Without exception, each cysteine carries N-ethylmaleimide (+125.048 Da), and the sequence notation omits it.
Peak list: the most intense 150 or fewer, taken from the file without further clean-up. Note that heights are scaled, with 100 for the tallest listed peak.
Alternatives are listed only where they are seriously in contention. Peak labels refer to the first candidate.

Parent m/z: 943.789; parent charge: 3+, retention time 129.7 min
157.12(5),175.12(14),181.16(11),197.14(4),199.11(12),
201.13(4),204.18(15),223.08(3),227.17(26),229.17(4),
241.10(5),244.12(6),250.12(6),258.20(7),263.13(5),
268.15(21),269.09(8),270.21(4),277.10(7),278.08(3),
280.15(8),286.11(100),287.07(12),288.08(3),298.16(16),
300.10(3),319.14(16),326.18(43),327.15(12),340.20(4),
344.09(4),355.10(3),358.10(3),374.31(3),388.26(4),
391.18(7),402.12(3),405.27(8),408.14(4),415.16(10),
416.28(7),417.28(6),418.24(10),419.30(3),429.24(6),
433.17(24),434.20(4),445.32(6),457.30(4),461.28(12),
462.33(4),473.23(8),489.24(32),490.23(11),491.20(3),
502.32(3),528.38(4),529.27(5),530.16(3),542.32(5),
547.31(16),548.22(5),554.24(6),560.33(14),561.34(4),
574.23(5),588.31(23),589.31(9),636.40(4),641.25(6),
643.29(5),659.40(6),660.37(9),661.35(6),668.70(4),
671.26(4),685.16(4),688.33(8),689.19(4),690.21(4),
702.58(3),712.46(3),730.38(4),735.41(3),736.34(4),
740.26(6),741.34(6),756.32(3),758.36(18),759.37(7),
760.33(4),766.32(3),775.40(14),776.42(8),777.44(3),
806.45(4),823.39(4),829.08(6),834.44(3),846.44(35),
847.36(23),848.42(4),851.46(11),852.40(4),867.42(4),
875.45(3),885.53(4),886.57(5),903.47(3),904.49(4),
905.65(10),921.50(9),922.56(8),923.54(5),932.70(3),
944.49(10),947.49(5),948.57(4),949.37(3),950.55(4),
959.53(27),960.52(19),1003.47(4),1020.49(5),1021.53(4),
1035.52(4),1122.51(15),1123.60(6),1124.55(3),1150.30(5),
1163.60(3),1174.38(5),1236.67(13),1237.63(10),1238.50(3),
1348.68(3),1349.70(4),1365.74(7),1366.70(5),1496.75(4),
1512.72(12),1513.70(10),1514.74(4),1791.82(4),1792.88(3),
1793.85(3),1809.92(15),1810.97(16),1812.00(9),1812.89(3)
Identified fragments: 204.18 (y(2)); 258.20 (a(2)); 268.15 (b(2)-H2O); 286.11 (b(2)); 319.14 (y(3)); 405.27 (a(3)); 415.16 (b(3)-H2O); 418.24 (y(4)); 419.30 (y(4) 13C); 433.17 (b(3)); 434.20 (b(3) 13C); 461.28 (b(7)(2+)); 529.27 (y(5)-H2O); 547.31 (y(5)); 548.22 (y(5) 13C); 641.25 (b(5)-H2O); 660.37 (y(6)); 741.34 (b(6)-NH3); 758.36 (b(6)); 759.37 (b(6) 13C); 775.40 (y(7)); 776.42 (y(7) 13C); 806.45 (y(14)(2+)); 846.44 (y(8)); 847.36 (y(8) 13C); 905.65 (y(16)(2+)); 921.50 (b(7)); 959.53 (y(9)); 960.52 (y(9) 13C); 1003.47 (b(8)-NH3); 1020.49 (b(8)); 1122.51 (y(10)); 1123.60 (y(10) 13C); 1236.67 (y(11)); 1237.63 (y(11) 13C); 1365.74 (y(12)); 1366.70 (y(12) 13C); 1512.72 (y(13)); 1513.70 (y(13) 13C); 1809.92 (y(16)); 1810.97 (y(16) 13C)
Proposed peptide: [Acetyl]-DQFPEVYVPTVFENYIADIEVDGK, 60%
Observed mass: 2828.345 Da

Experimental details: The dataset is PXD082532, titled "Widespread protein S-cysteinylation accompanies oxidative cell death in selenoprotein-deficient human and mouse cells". The study covers Homo sapiens and Mus musculus. Conditions of this sample: extract: in-gel tryptic digest. Protein digestion was performed with trypsin. Spectra were acquired by HCD fragmentation; the instrument was Orbitrap Fusion Lumos. Fragment masses are of low resolution, good to about 0.5 m/z.